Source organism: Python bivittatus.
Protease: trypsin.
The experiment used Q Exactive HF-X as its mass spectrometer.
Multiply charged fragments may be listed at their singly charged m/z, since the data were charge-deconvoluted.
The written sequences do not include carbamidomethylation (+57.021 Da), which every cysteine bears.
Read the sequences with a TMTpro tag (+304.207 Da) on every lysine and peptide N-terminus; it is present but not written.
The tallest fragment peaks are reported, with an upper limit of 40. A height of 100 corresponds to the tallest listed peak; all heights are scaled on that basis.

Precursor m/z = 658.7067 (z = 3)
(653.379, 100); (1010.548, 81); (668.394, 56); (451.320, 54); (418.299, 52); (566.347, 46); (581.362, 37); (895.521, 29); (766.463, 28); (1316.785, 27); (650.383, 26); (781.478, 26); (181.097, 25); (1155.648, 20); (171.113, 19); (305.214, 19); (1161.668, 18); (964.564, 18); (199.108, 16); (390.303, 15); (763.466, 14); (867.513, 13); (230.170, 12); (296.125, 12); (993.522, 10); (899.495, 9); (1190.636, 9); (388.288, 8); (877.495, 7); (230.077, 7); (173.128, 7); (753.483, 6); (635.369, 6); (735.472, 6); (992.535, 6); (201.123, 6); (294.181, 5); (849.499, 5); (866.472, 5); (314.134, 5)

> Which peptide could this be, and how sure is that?
LYSLNDPTLSDK
P(correct): 99%

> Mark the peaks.
- 171.113: int PT-CO
- 173.128: int SL-CO
- 181.097: int PT-H2O
- 199.108: int PT
- 201.123: int SL
- 230.077: int ND
- 296.125: int DPT-H2O
- 305.214: whole tag
- 314.134: int DPT
- 390.303: a1
- 418.299: b1
- 451.320: y1
- 566.347: y2
- 581.362: b2
- 635.369: y3-H2O
- 650.383: b3-H2O
- 653.379: y3
- 668.394: b3
- 753.483: a4
- 763.466: b4-H2O
- 766.463: y4
- 781.478: b4
- 849.499: y5-H2O
- 867.513: y5
- 895.521: b5
- 964.564: y6
- 992.535: b6-H2O
- 993.522: b6-NH3
- 1010.548: b6
- 1190.636: b8-H2O

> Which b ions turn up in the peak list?
b1, b2, b3, b4, b5 and b6.

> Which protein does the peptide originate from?
Blood vessel epicardial substance (BVES, A0A9F2MYN1), residues 260 to 271.

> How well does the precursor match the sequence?
That is an error of +0.8 ppm, since the calculated m/z is 658.7062.